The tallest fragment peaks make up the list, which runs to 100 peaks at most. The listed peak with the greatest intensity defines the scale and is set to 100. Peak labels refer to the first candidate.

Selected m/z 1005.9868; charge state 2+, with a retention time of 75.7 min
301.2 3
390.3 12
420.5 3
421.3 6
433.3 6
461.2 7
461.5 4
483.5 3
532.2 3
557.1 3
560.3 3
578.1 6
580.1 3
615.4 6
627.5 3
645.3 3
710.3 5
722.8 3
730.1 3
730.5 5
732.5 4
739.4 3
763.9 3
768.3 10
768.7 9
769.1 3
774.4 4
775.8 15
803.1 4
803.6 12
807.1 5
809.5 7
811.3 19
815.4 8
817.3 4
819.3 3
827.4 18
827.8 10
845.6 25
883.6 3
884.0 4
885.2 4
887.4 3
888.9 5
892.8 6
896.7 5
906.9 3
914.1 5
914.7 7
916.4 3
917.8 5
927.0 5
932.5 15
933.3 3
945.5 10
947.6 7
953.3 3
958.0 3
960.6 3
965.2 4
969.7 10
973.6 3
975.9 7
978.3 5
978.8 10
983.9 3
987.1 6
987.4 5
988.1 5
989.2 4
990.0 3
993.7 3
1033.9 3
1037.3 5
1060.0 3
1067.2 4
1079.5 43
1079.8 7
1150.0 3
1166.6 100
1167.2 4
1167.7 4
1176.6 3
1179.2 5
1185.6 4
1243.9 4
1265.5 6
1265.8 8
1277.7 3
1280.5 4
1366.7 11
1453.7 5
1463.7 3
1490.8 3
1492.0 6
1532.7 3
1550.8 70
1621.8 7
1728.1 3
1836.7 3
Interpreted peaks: 768.3 is y7; 883.6 is y8; 1079.5 is y10; 1166.6 is y11; 1265.5 is y12; 1366.7 is y13; 1453.7 is y14; 1550.8 is y15; 775.8 is y15++; 1621.8 is y16; 811.3 is y16++; 390.3 is b3; 461.5 is b4; 845.6 is b8; 932.5 is b9; 1243.9 is b12; 1532.7 is y15-H2O; 627.5 is b6-H2O; 827.4 is b8-H2O; 914.7 is b9-H2O; 433.3 is a4
Likeliest peptide: LLYAPSTVSPVDSTC(cam)GTSR
Posterior probability: 99%
Modified residues: carbamidomethylation on C15; Calculated mass: 2009.9728 Da; Cleavages seen: 9 of 18; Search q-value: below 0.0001; Protein: DUF305 domain-containing protein (AB1Y20_011881, A0AB34IHS1); Neutral mass: 2009.959 Da

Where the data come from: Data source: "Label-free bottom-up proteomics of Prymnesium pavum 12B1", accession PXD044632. Sample source (organism): Prymnesium parvum. Experimental condition: strain: 12B1; material: lyophilized cell pellet; extract: tryptic peptides (urea/SDS lysate). Digestion enzyme: trypsin. Instrument: Orbitrap Fusion, CID. Fragment tolerance: 0.5 m/z.